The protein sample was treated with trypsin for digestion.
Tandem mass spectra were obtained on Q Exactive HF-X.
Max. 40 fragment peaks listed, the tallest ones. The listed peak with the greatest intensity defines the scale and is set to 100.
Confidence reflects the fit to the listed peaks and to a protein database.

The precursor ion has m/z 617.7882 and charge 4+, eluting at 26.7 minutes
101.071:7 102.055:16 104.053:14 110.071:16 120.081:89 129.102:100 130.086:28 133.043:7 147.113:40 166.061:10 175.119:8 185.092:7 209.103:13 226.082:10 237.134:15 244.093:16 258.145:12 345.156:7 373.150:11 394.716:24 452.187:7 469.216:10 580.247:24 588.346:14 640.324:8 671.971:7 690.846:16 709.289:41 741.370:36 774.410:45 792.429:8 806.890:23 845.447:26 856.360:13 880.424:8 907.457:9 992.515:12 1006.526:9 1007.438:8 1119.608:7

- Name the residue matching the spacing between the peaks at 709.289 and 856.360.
  Subtraction gives 147.071, which matches the residue mass of phenylalanine (F) (147.068).

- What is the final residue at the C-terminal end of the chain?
  K (lysine).

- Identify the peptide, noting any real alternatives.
  AHGEGQEFMTTC[+57.0215]LVDKEEMKK
ID confidence: 0.99
Competing matches: none

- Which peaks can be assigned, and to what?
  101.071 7 Imm-Q
102.055 16 Imm-E
104.053 14 Imm-M
110.071 16 Imm-H
120.081 89 Imm-F
129.102 100 y1-H2O
130.086 28 y1-NH3
133.043 7 Imm-C(cam)
147.113 40 y1
166.061 10 n/a
175.119 8 n/a
185.092 7 n/a
209.103 13 b2
226.082 10 int GEG-H2O
237.134 15 n/a
244.093 16 int GEG
258.145 12 int KE
345.156 7 n/a
373.150 11 n/a
394.716 24 n/a
452.187 7 b5
469.216 10 n/a
580.247 24 b6
588.346 14 n/a
640.324 8 y10++
671.971 7 n/a
690.846 16 y11++
709.289 41 b7
741.370 36 y12++
774.410 45 y6-H2O
792.429 8 y6
806.890 23 y13++
845.447 26 n/a
856.360 13 b8
880.424 8 y14++
907.457 9 y7
992.515 12 n/a
1006.526 9 y8
1007.438 8 n/a
1119.608 7 y9

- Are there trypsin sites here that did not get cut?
  The missed-cleavage count is 2, with no cut after K16 and K20.